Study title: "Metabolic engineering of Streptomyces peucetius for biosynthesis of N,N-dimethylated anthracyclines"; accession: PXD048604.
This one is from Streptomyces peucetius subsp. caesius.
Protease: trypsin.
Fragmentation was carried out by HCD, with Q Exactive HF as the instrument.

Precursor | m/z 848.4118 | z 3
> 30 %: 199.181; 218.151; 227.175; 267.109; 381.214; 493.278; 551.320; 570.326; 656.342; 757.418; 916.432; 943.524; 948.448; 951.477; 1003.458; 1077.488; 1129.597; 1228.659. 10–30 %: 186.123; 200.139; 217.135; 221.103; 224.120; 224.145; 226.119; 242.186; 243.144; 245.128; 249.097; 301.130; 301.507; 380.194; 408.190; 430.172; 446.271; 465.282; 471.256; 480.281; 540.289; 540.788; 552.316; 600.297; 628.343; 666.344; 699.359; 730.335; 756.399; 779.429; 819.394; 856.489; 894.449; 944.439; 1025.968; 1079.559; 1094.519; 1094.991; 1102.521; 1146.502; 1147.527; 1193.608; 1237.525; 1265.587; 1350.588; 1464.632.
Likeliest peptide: LLEHYYEEC[+57.0215]LNKGDLDAVYAK
Match confidence: confident, 99%
Modified residues: carbamidomethylation on C9 | Elemental formula: C114H171N27O37S | Calculated mass: 2542.2050 Da | Intensity explained: 61% | Backbone bonds with an ion: 18 of 20 | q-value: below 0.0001
Fragment annotation: 381.214 [y3], 951.477 [y9], 218.151 [y2], 199.181 [a2], 656.342 [b5], 267.109 [EH internal], 551.320 [y5], 493.278 [b4], 1077.488 [b8], 227.175 [b2], 948.448 [b7], 1237.525 [b9], 819.394 [b6], 779.429 [y7], 249.097 [EH-H2O internal], 465.282 [a4], 1025.968 [y17²⁺], 1079.559 [y10], 628.343 [a5], 944.439 [y16²⁺], 430.172 [EHY internal], 1193.608 [y11], 301.130 [HY internal], 480.281 [y4], 1350.588 [b10], 1464.632 [b11], 200.139 [y2-H2O], 894.449 [y8], 380.194 [LEH internal], 666.344 [y6], 540.788 [y10²⁺+i], 1094.519 [y18²⁺], 540.289 [y10²⁺], 243.144 [NK internal], 186.123 [KG internal]